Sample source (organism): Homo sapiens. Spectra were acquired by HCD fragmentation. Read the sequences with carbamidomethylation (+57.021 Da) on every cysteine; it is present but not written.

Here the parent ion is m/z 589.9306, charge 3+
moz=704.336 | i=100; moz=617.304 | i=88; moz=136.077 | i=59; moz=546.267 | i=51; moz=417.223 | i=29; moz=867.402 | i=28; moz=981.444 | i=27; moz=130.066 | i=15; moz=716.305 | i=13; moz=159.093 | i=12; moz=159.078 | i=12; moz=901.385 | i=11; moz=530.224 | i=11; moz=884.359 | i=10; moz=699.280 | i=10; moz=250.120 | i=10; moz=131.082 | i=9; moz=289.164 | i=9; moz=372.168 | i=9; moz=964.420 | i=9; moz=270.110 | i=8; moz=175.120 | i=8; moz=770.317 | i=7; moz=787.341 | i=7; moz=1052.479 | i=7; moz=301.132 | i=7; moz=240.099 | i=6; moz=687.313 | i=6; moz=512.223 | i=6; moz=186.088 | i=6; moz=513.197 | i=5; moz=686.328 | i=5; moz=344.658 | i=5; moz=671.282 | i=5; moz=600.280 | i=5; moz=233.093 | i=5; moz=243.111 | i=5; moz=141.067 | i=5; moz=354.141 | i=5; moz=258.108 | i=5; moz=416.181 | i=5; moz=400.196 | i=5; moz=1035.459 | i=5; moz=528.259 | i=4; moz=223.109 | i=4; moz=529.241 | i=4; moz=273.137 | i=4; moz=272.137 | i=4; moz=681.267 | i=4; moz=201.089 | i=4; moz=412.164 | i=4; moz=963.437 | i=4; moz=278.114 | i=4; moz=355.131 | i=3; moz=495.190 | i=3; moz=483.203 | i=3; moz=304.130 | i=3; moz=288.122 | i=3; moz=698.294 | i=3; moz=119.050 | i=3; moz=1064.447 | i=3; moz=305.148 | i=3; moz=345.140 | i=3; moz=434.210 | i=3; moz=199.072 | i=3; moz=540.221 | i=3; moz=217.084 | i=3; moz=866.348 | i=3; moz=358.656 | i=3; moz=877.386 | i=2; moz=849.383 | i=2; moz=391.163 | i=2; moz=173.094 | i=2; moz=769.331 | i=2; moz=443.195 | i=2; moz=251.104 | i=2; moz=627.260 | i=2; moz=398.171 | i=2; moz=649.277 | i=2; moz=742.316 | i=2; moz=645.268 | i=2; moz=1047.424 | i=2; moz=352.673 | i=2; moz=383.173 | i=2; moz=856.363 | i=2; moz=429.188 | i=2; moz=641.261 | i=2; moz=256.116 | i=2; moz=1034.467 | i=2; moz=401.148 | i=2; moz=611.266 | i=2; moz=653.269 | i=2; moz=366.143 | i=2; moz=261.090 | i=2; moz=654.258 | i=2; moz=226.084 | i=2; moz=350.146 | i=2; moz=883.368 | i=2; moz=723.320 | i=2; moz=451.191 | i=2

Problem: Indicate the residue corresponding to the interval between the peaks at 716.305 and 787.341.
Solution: A residue mass of 71.037, that of alanine (A), matches the observed gap of 71.036.

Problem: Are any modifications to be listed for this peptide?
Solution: No, none to report.

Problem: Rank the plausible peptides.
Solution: ASEQNWANYSAEQNR
Match probability: 99%

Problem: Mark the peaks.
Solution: y6+ at 704.336, y5+ at 617.304, imm Y at 136.077, y4+ at 546.267, y3+ at 417.223, y7+ at 867.402, y8+ at 981.444, b6+ at 716.305, imm W at 159.093, b2+ at 159.078, b8+ at 901.385, b5+ at 530.224, b8-NH3+ at 884.359, b6-NH3+ at 699.280, internal NY-CO at 250.120, a2+ at 131.082, y2+ at 289.164, internal NWA at 372.168, y8-NH3+ at 964.420, b3-H2O+ at 270.110, y1+ at 175.120, b7-NH3+ at 770.317, b7+ at 787.341, y9+ at 1052.479, internal NW at 301.132, internal EQ-H2O at 240.099, y6-NH3+ at 687.313, internal AN at 186.088, b5-NH3+ at 513.197, y6-H2O+ at 686.328, y5-NH3+ at 600.280, internal YS-H2O at 233.093, internal QN at 243.111, b2-H2O+ at 141.067, internal EQ at 258.108, b4+ at 416.181, y3-NH3+ at 400.196, y9-NH3+ at 1035.459, y4-H2O+ at 528.259, internal YS-CO at 223.109, y4-NH3+ at 529.241, internal NW-CO at 273.137, y2-NH3+ at 272.137, internal AE at 201.089, y8-H2O+ at 963.437, internal NY at 278.114, b3+ at 288.122, b6-H2O+ at 698.294, b9+ at 1064.447, internal SE-H2O at 199.072, internal SE at 217.084, y7-H2O+ at 849.383, internal AE-CO at 173.094, b7-H2O+ at 769.331, internal AEQN at 443.195, internal YS at 251.104, b4-H2O+ at 398.171, b9-NH3+ at 1047.424, y6++ at 352.673, internal QNW at 429.188, y9-H2O+ at 1034.467, y10-NH3++ at 611.266, b8-H2O+ at 883.368

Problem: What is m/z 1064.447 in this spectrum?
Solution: Peak at m/z 1064.447, assigned b9+: the first 9 residues (ASEQNWANY), charge 1+.